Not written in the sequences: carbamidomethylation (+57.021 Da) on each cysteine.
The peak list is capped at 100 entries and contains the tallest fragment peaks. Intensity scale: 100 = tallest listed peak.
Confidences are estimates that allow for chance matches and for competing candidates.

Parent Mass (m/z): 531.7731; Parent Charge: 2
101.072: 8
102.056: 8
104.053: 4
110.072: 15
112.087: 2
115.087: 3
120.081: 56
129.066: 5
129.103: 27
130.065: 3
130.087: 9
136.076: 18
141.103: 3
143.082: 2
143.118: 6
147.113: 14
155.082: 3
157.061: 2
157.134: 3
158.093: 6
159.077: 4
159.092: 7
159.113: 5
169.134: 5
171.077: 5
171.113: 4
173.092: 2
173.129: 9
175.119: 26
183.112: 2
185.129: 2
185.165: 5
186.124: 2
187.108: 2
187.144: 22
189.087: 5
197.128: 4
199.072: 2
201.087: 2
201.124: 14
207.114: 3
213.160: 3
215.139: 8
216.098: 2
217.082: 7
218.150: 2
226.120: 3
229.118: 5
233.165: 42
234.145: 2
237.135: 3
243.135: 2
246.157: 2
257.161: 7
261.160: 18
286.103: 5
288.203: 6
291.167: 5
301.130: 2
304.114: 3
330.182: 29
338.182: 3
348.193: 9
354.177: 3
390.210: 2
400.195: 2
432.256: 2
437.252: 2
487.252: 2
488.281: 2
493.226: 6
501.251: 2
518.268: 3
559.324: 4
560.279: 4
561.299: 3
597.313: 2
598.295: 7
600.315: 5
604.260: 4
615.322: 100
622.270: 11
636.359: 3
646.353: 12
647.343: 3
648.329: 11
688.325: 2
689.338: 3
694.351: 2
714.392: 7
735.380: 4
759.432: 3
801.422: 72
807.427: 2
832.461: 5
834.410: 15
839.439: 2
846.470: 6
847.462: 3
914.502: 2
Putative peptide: TDSLSAAELR
Assignment confidence: fairly high, 90%
Modified residues: none | Calculated mass: 1061.5353 Da | Share of listed intensity explained: 12% | Bond coverage: 7 of 9 | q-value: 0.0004 | Protein: Uncharacterized protein (Tb10.6k15.2340, Q38AE6) | Protein positions: 239-248 | Taxon: Trypanosoma brucei | Order not shown by the fragments: T1-D2, A7-E8
Peak assignments: y1 175.12, y2 288.20, y4 488.28, y5 559.32, y6 646.35, y7 759.43, y8 846.47, b2 217.08, b3 304.11, y1-NH3 158.09, b2-H2O 199.07, b3-H2O 286.10, a2 189.09, imm. E 102.06, imm. R-NH3 112.09

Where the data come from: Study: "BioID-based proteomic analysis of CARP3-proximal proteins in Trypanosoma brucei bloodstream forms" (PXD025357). The specimen is from Trypanosoma brucei. The sample: material: cells; time: bloodstream form. Digested with trypsin. Source instrument: Q Exactive. Fragment m/z values are singly charged equivalents where a charge could be assigned, and as recorded otherwise.